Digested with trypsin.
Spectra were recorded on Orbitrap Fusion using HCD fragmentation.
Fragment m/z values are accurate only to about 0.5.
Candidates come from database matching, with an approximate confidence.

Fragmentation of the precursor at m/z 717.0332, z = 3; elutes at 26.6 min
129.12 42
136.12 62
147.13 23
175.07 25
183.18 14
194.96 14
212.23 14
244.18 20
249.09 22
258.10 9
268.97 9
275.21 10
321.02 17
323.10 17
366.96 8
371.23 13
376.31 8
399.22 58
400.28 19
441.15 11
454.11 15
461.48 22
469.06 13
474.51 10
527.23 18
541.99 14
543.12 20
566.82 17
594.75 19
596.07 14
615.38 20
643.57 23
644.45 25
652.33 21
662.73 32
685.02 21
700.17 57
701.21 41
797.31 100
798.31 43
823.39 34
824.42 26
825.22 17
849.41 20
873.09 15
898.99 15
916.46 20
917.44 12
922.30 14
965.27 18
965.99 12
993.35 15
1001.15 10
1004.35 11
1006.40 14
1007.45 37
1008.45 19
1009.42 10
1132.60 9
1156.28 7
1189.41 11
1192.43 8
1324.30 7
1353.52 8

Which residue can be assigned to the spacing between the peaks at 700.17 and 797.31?
A difference of 97.14 is observed; it matches proline (P), residue mass 97.05.

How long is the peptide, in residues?
It contains 20 residues.

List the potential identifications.
#1 YGPSVGQHMGKPLPPDNQVK: confident

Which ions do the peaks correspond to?
ion	m/z
y7	797.31
imm Y	136.12
y7²⁺	399.22
y6	700.17
y7 iso1	798.31
y1-H2O	129.12
y9	1007.45
y15²⁺	823.39
y12²⁺ or y19³⁺	662.73
y1	147.13
b6-H2O	543.12
y17²⁺	916.46
y9 iso1	1008.45
y18²⁺	965.27
y16²⁺	873.09
y11	1192.43